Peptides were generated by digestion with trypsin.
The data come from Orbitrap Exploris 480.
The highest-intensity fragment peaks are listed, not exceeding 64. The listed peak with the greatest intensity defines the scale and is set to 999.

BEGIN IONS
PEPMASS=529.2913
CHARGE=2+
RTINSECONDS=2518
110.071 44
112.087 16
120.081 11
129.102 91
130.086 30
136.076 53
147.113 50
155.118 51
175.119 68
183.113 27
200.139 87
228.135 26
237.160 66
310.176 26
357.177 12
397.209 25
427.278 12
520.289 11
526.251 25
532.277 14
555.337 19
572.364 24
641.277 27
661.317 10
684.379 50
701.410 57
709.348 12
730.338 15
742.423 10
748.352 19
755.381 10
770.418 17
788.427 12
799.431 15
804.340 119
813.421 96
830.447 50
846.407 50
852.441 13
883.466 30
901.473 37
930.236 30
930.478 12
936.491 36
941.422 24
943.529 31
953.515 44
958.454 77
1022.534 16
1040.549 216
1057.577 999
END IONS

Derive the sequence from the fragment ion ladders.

Precursor record: m/z 529.2913 | charge 2+ | neutral mass 1056.568 Da.

y ladder from the C-terminus, baseline water + proton = 19.018:
y1 175.119: +156.101 = R
y ion 572.364: +397.245 = a gap (residues unknown)
y ion 701.410: +129.046 = E
y ion 830.447: +129.037 = E
y ion 943.529: +113.082 = L/I
MH+ exceeds the last y ion by 114.05, corresponding to N

b ladder, starting at 1.007 for a proton, read from the N-terminus:
b2 228.135: +227.128 = possibly A + R, or L/I + N, or Q + V (order not shown)
b3 357.177: +129.042 = E
b ion 883.466: +526.289 = a gap (residues unknown)
Last b ion to MH+ minus water: 156.10 = R

That gives NLEE[397.245 Da]R; these steps do not settle the rest. L stands for leucine or isoleucine, which have the same mass.

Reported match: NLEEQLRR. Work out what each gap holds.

QLR weighs 397.244, for the gap of 397.245.
Total: 1056.568 Da calculated, 1056.568 Da from the precursor.

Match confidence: very high
Peak assignments:
  112.087 immonium R-NH3
  175.119 y1
  200.139 a2
  228.135 b2
  357.177 b3
  427.278 y3-NH3
  520.289 precursor-H2O^2
  555.337 y4-NH3
  572.364 y4
  684.379 y5-NH3
  701.410 y5
  709.348 b6-H2O
  813.421 y6-NH3
  830.447 y6
  883.466 b7
  943.529 y7
  1057.577 precursor